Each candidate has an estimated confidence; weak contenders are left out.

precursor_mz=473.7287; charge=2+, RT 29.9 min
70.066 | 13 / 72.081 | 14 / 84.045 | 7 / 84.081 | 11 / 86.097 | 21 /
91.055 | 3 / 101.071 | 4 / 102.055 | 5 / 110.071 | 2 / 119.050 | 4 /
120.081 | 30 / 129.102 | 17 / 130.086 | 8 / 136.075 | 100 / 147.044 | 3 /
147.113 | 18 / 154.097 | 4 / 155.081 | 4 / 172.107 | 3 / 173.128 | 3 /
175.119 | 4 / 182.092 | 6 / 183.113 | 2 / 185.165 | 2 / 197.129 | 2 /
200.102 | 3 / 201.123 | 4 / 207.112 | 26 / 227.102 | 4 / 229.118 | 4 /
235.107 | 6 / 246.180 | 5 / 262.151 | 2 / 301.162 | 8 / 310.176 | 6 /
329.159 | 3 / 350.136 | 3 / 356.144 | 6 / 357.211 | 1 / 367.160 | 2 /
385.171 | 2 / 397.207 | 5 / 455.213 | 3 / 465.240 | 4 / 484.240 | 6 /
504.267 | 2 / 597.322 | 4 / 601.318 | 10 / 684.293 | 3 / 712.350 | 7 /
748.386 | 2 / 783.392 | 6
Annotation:
147.113  y1
310.176  y2
397.207  y3
484.240  y4
597.322  y5
712.350  y6
783.392  y7
235.107  b2
350.136  b3
129.102  y1-H2O
130.086  y1-NH3
207.112  a2
173.128  int(LS-CO)
183.113  int(LS-H2O)
201.123  int(LS)
229.118  int(DL)
84.081  Imm-K-NH3
86.097  Imm-L/I
136.075  Imm-Y
Plausible peptides:
* YADLSSYK - near certain, 99%
Modified residues: none; Molecular formula: C43H63N9O15; Theoretical neutral mass: 945.4444 Da; Error: -1.6 ppm; Intensity explained: 60%; Backbone bonds with an ion: 7 of 7; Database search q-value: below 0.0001; Protein: Chlorophyll a-b binding protein, chloroplastic (PANT1444_LOCUS4099, A0A7S0E8X2); Protein's organism: Phaeocystis antarctica

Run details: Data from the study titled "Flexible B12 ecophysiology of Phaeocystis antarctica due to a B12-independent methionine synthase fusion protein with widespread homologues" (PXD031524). organism=Phaeocystis antarctica. Digestion enzyme: trypsin. Acquired on Q Exactive.